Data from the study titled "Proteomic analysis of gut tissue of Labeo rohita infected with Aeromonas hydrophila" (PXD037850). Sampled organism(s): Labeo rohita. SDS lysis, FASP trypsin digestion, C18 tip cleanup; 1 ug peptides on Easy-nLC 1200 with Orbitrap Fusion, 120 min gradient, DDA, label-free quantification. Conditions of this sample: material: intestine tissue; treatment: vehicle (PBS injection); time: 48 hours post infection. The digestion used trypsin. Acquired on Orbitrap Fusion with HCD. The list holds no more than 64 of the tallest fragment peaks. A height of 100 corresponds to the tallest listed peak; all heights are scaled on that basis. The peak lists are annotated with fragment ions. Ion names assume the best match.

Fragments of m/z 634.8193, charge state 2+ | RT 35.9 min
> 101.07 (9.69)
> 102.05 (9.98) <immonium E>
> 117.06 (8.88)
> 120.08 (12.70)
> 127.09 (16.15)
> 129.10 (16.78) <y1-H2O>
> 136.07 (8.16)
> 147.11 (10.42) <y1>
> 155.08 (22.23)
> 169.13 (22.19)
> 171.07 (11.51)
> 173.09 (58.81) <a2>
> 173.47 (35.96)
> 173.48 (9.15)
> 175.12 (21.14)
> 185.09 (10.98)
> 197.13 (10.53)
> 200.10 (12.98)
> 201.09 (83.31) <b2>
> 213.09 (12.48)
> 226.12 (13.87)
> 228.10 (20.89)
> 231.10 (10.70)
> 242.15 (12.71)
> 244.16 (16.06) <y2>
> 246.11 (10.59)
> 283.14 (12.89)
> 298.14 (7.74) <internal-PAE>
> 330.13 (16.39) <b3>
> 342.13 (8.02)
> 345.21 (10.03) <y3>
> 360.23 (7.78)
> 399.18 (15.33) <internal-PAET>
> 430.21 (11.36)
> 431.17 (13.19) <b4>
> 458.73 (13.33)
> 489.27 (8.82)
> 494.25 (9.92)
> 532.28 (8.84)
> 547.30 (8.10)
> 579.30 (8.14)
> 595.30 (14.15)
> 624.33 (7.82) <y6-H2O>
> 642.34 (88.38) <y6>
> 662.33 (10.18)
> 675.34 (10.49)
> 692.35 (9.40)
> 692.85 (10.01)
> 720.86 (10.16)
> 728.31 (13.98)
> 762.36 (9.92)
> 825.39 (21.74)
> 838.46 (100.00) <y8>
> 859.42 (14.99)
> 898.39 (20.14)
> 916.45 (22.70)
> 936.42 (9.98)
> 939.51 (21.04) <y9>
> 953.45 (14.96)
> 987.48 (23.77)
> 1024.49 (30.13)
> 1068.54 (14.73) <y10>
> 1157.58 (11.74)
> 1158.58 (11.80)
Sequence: AEETPVPAETPK (very strong)
Modifications: none | Elemental formula: C55H89N13O21 | Cleavages seen: 7 of 11 | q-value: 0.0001 | Source protein: MARCKS-related-like protein (ROHU_036865, A0A498LYF0) | Precursor neutral mass: 1267.624 Da